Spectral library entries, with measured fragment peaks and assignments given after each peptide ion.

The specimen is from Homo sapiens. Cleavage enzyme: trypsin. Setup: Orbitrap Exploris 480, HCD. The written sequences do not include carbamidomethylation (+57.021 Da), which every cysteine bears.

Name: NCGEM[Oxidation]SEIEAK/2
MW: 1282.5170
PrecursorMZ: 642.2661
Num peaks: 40
129.102 83 y1-H2O+
130.087 56 y1-NH3+
147.113 119 y1+
166.496 61
186.076 54
218.150 215 y2+
226.119 75
227.290 269
227.298 999
231.043 74
244.165 193
248.070 236
257.901 55
276.065 237
329.182 58 y3-H2O+
347.192 93 y3+
353.218 64
399.224 70
423.725 53
441.313 54
489.154 55
544.241 101
550.270 81
585.244 77 y10++
624.749 66
657.331 143
667.208 52
676.352 182 y6+
805.375 93 y7-H2O+
823.387 268 y7+
847.846 55
887.357 56
944.468 70
981.308 53
1007.195 54
1008.465 319
1138.222 55
1156.984 57
1158.876 54
1179.466 61
ID confidence: confident, 99%

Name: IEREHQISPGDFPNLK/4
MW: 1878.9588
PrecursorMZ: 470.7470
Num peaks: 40
120.081 999 imm(F)
129.102 81 y1-H2O+
136.076 195
147.113 132 y1+
173.128 64 IS-CO internal
175.119 97
183.149 82
201.124 111 IS internal
204.134 77
212.103 148 PN internal
227.293 511
227.301 200
236.150 201 y4++
251.103 88
260.197 131 y2+
270.108 249 PGD internal
288.203 106
355.125 74
357.141 96 SPGD internal
374.240 100 y3+
397.201 300 b6++
401.288 188
426.162 96
434.199 89
453.743 171 b7++
461.732 152
488.254 246 b8-H2O++
497.259 323 b8++
514.371 84
541.250 74
541.752 86
574.296 109 b10++
585.407 64
618.361 106 y5+
631.809 405 b11++
665.335 93 b5+
741.357 106
793.395 67 b6+
906.479 92 b7+
993.511 100 b8+
ID confidence: confident, 99%

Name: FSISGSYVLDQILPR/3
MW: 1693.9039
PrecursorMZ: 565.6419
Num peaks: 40
120.081 77 imm(F)
129.102 33
136.076 46 imm(Y)
147.113 40
159.092 39
159.557 24
167.056 32
211.180 164
227.289 33
227.296 999
229.118 24
239.175 30
272.172 75 y2+
296.197 36
304.698 30
377.146 25
385.256 94 y3+
414.756 26
477.000 28
478.001 94
498.341 37 y4+
501.266 23
533.287 27
571.320 58
602.351 38
626.398 87 y5+
665.344 69
669.864 30
676.329 25
686.444 54
710.317 27
729.372 96
739.412 23
741.427 67 y6+
752.687 25
841.412 26 b8+
854.510 55 y7+
1038.972 27
1157.021 23
1182.608 31
ID confidence: confident, 99%

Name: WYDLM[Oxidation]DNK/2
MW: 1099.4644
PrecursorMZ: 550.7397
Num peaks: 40
120.081 81
129.102 137 y1-H2O+
130.065 122
130.086 48 y1-NH3+
136.076 130 imm(Y)
147.113 82 y1+
159.092 166 imm(W)
170.060 124
171.149 80
175.119 59
181.061 45
185.165 43
199.144 46
200.139 41
227.296 999
262.086 120
272.172 83
277.134 39
305.128 80
322.155 70 a2+
376.129 55
376.183 58 y3+
385.255 38
451.264 45
457.201 39
489.212 41
501.759 63
542.226 43 parent-NH3++
611.351 395
636.301 63 y5+
687.331 83 y6-CH4SO+
724.436 57
751.330 135 y6+
788.434 46
838.476 151
850.395 52 y7-CH4SO+
885.373 39
901.517 62
914.392 105 y7+
1157.135 41
ID confidence: confident, 99%